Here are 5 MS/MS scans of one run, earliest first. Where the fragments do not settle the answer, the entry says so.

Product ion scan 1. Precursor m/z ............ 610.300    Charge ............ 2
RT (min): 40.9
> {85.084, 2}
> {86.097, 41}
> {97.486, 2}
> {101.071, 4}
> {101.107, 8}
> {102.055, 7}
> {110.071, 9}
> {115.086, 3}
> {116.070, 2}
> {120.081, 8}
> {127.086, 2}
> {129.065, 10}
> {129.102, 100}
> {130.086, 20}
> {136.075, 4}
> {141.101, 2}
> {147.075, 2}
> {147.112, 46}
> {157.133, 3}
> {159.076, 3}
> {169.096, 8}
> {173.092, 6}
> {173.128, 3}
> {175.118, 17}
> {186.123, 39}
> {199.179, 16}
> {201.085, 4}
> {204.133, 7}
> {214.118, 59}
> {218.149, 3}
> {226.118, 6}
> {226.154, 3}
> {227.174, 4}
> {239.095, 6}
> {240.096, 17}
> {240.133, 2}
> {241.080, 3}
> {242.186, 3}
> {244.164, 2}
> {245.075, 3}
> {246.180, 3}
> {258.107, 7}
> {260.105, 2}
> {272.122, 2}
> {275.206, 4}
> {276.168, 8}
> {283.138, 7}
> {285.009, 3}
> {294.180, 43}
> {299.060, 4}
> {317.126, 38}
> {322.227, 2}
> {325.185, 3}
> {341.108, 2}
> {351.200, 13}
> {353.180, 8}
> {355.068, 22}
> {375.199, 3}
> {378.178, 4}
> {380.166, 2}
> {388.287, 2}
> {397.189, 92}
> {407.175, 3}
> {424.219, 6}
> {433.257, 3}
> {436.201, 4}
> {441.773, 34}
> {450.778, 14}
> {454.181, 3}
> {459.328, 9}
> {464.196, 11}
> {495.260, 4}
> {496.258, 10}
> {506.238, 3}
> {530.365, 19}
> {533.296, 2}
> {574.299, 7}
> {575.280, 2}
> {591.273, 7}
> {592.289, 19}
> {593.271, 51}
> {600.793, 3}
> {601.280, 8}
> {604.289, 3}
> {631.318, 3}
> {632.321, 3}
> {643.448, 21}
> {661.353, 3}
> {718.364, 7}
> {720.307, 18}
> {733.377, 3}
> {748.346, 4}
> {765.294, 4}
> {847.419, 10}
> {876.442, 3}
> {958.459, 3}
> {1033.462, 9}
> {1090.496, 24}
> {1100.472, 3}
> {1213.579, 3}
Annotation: 175.118 = y1 +R, 375.199 = y3 +AE, 718.364 = y6 +TLE, 847.419 = y7 +E, 424.219 = y7++, 1033.462 = y9 +GE, 1090.496 = y10 +G, 186.123 = b2 +KG, 958.459 = y8-H2O, 169.096 = b2-NH3, 226.118 = b3-NH3, 101.107 = a1, 600.793 = parent-H2O++, 601.280 = parent-NH3++, 86.097 = imm L/I, 102.055 = imm E
Potential peptides:
#1 KGGEETLEAER via the M+1 peak | 0.45
Measured neutral mass: 1218.585 Da (M+1 peak)

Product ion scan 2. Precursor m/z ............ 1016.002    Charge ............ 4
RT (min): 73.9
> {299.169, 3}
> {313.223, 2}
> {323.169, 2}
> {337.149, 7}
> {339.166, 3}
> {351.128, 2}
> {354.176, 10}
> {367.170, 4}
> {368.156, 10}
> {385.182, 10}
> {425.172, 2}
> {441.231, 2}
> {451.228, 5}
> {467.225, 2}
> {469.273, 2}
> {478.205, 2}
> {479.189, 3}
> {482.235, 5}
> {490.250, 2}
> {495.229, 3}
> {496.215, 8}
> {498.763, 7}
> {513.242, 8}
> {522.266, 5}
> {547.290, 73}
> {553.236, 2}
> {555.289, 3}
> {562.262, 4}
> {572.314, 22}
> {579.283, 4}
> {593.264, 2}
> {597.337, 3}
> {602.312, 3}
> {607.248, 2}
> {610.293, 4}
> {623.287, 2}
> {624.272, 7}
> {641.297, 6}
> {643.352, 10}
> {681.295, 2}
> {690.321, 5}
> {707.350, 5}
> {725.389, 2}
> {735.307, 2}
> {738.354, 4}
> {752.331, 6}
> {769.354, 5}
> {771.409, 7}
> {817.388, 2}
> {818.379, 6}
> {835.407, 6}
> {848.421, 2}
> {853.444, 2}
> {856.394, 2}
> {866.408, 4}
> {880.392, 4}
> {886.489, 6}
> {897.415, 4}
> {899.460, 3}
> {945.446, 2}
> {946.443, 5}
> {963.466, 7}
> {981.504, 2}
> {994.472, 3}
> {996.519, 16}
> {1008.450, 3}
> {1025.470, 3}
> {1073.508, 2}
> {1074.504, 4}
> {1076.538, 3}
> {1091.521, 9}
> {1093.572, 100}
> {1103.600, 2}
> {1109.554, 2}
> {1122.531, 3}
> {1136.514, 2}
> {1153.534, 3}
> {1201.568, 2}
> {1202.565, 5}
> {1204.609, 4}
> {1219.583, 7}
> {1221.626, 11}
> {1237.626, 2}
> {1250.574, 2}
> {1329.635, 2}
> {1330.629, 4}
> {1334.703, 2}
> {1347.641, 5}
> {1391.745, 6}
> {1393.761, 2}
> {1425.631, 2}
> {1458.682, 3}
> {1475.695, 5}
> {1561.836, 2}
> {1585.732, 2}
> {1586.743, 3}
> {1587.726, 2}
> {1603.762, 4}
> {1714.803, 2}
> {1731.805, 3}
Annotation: 572.314 = y5, 643.352 = y6 +A, 771.409 = y7 +Q, 899.460 = y8 +Q, 996.519 = y9 +P, 498.763 = y9++, 1093.572 = y10 +P, 547.290 = y10++, 1221.626 = y11 +Q, 1334.703 = y12 +L, 1391.745 = y13 +G, 1561.836 = y15 +GL, 323.169 = b3 +PQP, 451.228 = b4 +Q, 579.283 = b5 +Q, 707.350 = b6 +Q, 835.407 = b7 +Q, 963.466 = b8 +Q, 1091.521 = b9 +Q, 1219.583 = b10 +Q, 1347.641 = b11 +Q, 1475.695 = b12 +Q, 1603.762 = b13 +Q, 1731.805 = b14 +Q, 555.289 = y5-NH3, 441.231 = y8-H2O++, 490.250 = y9-NH3++, 1076.538 = y10-NH3, 1204.609 = y11-NH3, 602.312 = y11-H2O++, 562.262 = b5-NH3, 690.321 = b6-NH3, 817.388 = b7-H2O, 818.379 = b7-NH3, 945.446 = b8-H2O, 946.443 = b8-NH3, 1073.508 = b9-H2O, 1074.504 = b9-NH3, 1201.568 = b10-H2O, 1202.565 = b10-NH3, 1329.635 = b11-H2O, 1330.629 = b11-NH3, 1458.682 = b12-NH3, 1585.732 = b13-H2O, 1586.743 = b13-NH3, 1714.803 = b14-NH3, 299.169 = int QGL, 354.176 = int QPQ, 385.182 = int QQQ, 482.235 = int QPQQ, 513.242 = int QQQQ, 522.266 = int PPQQA, 610.293 = int PQQQQ, 738.354 = int PQQQQQ
Potential peptides:
#1 PQPQQQQQQQQQQQQQQQQQGLGLQPPQQAPTQAR | 0.98
PTMs: none
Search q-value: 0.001
Protein match: Bassoon presynaptic cytomatrix protein (BSN, F7G7A7)
Measured neutral mass: 4059.979 Da

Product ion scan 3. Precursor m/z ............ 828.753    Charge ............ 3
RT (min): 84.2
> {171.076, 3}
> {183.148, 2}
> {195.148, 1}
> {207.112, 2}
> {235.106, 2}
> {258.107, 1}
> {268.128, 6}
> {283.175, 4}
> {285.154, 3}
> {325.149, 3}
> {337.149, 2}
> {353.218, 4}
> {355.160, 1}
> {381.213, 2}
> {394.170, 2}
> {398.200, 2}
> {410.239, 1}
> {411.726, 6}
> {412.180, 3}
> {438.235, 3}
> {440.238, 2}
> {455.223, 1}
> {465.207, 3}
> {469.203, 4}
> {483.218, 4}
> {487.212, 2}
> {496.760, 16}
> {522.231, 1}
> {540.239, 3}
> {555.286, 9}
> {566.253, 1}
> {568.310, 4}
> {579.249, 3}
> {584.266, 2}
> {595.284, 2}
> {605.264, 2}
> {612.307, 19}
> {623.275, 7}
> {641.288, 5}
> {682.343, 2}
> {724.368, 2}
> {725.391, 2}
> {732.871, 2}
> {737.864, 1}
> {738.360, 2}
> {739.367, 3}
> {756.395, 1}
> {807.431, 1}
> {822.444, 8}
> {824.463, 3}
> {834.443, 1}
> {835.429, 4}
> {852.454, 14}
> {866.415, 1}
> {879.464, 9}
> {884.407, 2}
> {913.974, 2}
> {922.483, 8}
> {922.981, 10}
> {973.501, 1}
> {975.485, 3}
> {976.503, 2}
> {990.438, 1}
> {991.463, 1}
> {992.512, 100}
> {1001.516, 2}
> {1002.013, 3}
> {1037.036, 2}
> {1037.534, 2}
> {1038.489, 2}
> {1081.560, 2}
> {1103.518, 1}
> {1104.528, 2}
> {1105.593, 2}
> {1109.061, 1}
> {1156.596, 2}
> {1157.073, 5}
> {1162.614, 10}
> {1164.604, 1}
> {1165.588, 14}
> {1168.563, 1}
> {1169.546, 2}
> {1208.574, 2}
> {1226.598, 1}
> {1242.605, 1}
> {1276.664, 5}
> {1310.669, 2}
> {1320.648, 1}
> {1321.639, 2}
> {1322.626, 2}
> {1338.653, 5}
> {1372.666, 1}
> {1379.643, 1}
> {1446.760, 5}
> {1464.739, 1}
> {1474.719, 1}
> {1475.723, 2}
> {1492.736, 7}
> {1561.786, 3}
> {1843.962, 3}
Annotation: 555.286 = y5, 612.307 = y6 +G, 725.391 = y7 +I, 822.444 = y8 +P, 411.726 = y8++, 879.464 = y9 +G, 440.238 = y9++, 992.512 = y10 +P[Oxidation], 496.760 = y10++, 1105.593 = y11 +L, 1162.614 = y12 +G, 1276.664 = y13 +N, 1446.760 = y15 +GL, 1561.786 = y16 +D, 1843.962 = y19 +PGK, 922.483 = y19++, 1001.516 = y21++ +GT, 1037.036 = y22++ +A, 1109.061 = y24++ +GS, 1165.588 = y25++ +P[Oxidation], 268.128 = b3 +GPP[Oxidation], 325.149 = b4 +G, 412.180 = b5 +S, 483.218 = b6 +A, 540.239 = b7 +G, 641.288 = b8 +T, 1038.489 = b12, 1208.574 = b14 +GL, 1322.626 = b15 +N, 1379.643 = b16 +G, 1492.736 = b17 +L, 595.284 = y6-NH3, 975.485 = y10-NH3, 913.974 = y19-NH3++, 1157.073 = y25-NH3++, 394.170 = b5-H2O, 465.207 = b6-H2O, 522.231 = b7-H2O, 623.275 = b8-H2O, 1474.719 = b17-H2O, 737.864 = b17-H2O++, 738.360 = b17-NH3++, 455.223 = a6, 1464.739 = a17, 171.076 = int P[Oxidation]G, 258.107 = int P[Oxidation]GS, 283.175 = int PGK, 285.154 = int GLN, 355.160 = int PP[Oxidation]GS, 381.213 = int LP[Oxidation]GP, 398.200 = int PGKD, 438.235 = int P[Oxidation]GPIG, 487.212 = int P[Oxidation]GSAGT, 568.310 = int PGKDGL, 922.981 = y19++ isotope, 1002.013 = y21++ isotope, 1037.534 = y22++ isotope, 1475.723 = b17-H2O isotope
Potential peptides:
#1 GPP[Oxidation]GSAGTPGKDGLNGLP[Oxidation]GPIGP[Oxidation]P[Oxidation]GPR | 0.35
#2 GPP[Oxidation]GSAGTPGKDGLNGLP[Oxidation]GPIGPP[Oxidation]GP[Oxidation]R | 0.35
The peaks do not settle the modification site.
Measured neutral mass: 2483.237 Da

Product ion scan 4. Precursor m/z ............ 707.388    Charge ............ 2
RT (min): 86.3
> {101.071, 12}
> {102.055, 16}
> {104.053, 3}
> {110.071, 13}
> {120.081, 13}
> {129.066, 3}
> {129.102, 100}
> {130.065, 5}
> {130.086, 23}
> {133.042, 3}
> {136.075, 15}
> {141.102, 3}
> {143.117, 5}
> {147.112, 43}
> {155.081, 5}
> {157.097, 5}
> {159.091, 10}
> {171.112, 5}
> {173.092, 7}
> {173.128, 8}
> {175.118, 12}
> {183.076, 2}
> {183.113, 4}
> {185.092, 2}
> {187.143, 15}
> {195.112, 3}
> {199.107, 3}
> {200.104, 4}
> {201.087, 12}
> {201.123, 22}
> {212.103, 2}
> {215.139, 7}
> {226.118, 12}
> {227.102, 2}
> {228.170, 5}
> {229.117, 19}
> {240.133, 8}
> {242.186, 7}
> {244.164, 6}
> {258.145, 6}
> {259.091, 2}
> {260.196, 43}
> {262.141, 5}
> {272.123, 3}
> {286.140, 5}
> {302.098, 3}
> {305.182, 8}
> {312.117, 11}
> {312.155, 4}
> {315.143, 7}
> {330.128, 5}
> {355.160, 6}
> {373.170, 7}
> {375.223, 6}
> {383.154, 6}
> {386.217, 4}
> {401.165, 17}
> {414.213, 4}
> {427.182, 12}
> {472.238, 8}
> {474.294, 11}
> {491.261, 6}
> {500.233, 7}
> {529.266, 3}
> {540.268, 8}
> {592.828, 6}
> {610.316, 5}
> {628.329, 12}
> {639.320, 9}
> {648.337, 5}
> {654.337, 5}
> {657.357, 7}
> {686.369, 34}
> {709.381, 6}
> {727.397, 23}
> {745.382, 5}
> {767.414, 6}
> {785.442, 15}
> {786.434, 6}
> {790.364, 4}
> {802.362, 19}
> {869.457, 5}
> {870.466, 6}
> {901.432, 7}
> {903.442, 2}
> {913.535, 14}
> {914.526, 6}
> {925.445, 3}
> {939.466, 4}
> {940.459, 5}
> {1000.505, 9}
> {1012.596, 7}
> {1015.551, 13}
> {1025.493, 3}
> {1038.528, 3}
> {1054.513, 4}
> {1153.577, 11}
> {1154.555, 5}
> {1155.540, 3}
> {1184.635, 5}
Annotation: 147.112 = y1 +K, 260.196 = y2 +I, 375.223 = y3 +D, 474.294 = y4 +V, 686.369 = y6 +PD, 785.442 = y7 +V, 913.535 = y8 +K, 1012.596 = y9 +V, 1184.635 = y11 +GD, 592.828 = y11++, 657.357 = y12++ +E, 229.117 = b2 +VE, 286.140 = b3 +G, 401.165 = b4 +D, 500.233 = b5 +V, 628.329 = b6 +K, 727.397 = b7 +V, 939.466 = b9 +PD, 1038.528 = b10 +V, 1153.577 = b11 +D, 129.102 = y1-H2O, 130.086 = y1-NH3, 242.186 = y2-H2O, 767.414 = y7-H2O, 648.337 = y12-H2O++, 383.154 = b4-H2O, 610.316 = b6-H2O, 709.381 = b7-H2O, 201.123 = a2, 258.145 = a3, 373.170 = a4, 472.238 = a5, 272.123 = int GDV, 302.098 = int EGD, 312.155 = int VPD, 330.128 = int DVD, 427.182 = int PDVD, 540.268 = int PDVDI, 102.055 = imm E
Potential peptides:
#1 VEGDVKVPDVDIK via the M+1 peak | 0.99
PTMs: none
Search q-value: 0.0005
Measured neutral mass: 1412.761 Da (M+1 peak)

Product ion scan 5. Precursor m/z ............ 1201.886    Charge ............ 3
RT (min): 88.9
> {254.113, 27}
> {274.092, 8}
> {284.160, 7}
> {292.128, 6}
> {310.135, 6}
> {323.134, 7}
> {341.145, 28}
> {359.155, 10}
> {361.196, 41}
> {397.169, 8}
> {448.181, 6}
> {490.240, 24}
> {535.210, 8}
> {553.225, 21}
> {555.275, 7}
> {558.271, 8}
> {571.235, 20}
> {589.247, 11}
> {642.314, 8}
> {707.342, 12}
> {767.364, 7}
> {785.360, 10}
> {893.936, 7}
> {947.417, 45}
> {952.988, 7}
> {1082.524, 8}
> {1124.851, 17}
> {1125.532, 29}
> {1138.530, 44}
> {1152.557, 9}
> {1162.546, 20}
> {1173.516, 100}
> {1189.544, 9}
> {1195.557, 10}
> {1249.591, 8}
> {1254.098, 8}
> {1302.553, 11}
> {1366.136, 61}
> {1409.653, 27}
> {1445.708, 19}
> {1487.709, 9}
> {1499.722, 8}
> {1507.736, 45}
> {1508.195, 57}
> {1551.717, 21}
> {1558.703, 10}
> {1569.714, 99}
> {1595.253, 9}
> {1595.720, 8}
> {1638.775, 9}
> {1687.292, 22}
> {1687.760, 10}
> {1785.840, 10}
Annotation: no assignments
Potential peptides: no peptide assigned
Measured neutral mass: 3602.636 Da

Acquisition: Species listed for the study: Macaca mulatta and Rattus norvegicus. Sample details: material: dorsolateral prefrontal cortex; time: 25.3 years of age; age group: aged; extract: heat-stable fraction, total lysate (unenriched). The peptides result from digestion with trypsin. The instrument used was Q Exactive.